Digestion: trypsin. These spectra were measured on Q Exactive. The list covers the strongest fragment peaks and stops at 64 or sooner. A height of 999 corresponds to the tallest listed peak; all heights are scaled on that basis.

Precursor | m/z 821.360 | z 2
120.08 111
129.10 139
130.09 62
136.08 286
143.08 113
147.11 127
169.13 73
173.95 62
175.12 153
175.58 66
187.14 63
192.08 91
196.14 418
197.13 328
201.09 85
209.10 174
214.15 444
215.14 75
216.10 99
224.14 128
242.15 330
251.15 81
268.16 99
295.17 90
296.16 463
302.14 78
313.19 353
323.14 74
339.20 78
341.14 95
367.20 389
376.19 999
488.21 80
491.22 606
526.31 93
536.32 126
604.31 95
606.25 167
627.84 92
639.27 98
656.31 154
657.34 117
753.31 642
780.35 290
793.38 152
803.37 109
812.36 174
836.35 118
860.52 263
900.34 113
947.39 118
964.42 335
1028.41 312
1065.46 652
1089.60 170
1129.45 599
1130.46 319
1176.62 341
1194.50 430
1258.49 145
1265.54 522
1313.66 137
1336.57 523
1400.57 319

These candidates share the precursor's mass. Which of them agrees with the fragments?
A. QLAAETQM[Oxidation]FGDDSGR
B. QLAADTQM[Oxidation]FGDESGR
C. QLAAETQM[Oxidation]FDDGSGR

C. Matched b and y ions: 10 for A, 6 for B and 12 for C.

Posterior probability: 0.99
Labelled peaks: imm(F) = 120.08; internal AA = 143.08; y1 = 175.12; internal AE = 201.09; a2 = 214.15; b2-H2O = 224.14; b2 = 242.15; b3-H2O = 295.17; b3-NH3 = 296.16; y3-NH3 = 302.14; b3 = 313.19; b4-NH3 = 367.20; y4 = 376.19; y5 = 491.22; y6 = 606.25; y7 = 753.31; parent-H2O++ = 812.36; y8-CH4SO = 836.35; y8 = 900.34; y9 = 1028.41; y10-CH4SO = 1065.46; y10 = 1129.45; y11-CH4SO = 1194.50; y11 = 1258.49; y12-CH4SO = 1265.54; y13-CH4SO = 1336.57; y13 = 1400.57